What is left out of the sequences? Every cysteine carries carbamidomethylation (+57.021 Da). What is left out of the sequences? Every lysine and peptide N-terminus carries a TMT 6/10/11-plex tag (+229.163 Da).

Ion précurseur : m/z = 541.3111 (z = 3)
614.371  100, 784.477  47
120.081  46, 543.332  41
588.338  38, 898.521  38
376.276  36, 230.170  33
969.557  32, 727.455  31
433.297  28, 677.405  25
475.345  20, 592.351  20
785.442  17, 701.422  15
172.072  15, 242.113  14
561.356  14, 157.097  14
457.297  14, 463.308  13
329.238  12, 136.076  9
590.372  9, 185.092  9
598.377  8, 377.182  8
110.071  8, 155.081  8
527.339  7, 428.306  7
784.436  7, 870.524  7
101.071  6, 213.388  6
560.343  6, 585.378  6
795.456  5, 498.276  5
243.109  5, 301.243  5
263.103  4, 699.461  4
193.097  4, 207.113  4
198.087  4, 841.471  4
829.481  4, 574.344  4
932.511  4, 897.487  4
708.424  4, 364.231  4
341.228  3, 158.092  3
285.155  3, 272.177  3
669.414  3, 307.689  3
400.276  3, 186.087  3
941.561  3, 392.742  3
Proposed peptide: PSLAADFVESK [fairly confident]
Formula: C68[13C]8H122N14[15N]2O22
Calculated monoisotopic mass: 1620.9129 Da
Mass error: -0.9 ppm
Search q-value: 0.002
Source protein: Albumin (ALB, P02768)
Species: Homo sapiens
Measured neutral mass: 1620.911 Da
Cleavage: one end was not made by the enzyme
Order taken from the database: P1-L3, F7-V8
Identified fragments:
120.08,immonium F
376.28,y1
230.17,cleaved tag
592.35,y3
463.31,y2
598.38,b4
527.34,b3
784.44,b6
574.34,y3-H2O
669.41,b5

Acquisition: This sample is of Homo sapiens origin. Conditions of this sample: material: esophageal biopsy; multiplexed: Barrett's esophagus, paired adjacent normal and non-Barrett's control biopsies. Enzyme used for proteolysis: trypsin. Instrument for these spectra: Q Exactive HF-X. Fragments with a clear isotope pattern were recalculated as singly charged ions.